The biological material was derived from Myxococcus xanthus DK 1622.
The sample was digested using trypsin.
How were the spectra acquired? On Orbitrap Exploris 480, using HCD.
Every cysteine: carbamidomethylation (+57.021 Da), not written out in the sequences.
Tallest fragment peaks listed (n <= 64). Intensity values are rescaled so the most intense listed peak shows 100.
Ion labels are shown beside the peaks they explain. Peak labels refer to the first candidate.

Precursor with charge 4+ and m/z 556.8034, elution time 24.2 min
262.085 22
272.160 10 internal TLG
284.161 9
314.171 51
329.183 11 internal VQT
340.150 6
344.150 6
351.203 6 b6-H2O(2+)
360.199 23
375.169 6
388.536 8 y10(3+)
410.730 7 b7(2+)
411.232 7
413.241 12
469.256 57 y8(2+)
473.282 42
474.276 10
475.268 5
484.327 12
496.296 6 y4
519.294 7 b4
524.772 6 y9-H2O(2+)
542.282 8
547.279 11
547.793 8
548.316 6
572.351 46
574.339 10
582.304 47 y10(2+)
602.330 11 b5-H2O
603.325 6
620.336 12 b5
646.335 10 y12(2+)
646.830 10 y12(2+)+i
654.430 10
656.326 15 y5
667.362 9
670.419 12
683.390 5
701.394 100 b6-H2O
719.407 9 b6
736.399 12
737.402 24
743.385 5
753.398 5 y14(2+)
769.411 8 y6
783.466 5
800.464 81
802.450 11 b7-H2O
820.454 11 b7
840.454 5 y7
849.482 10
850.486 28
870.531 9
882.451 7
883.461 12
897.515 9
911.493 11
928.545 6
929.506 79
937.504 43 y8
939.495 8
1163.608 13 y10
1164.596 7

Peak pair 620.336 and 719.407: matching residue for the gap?
The spacing of 99.071 matches valine (V), whose residue mass is 99.068.

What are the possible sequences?
KYVQTVTLGAPEPAICALHR [very high, 99%]
Looks chimeric with: ALEVEVLNAR (2+), giving 314.17 b3 | 360.20 y3 | 413.24 b4 | 473.28 y4 | 542.28 b5 | 572.35 y5 | 800.46 y7 | 929.51 y8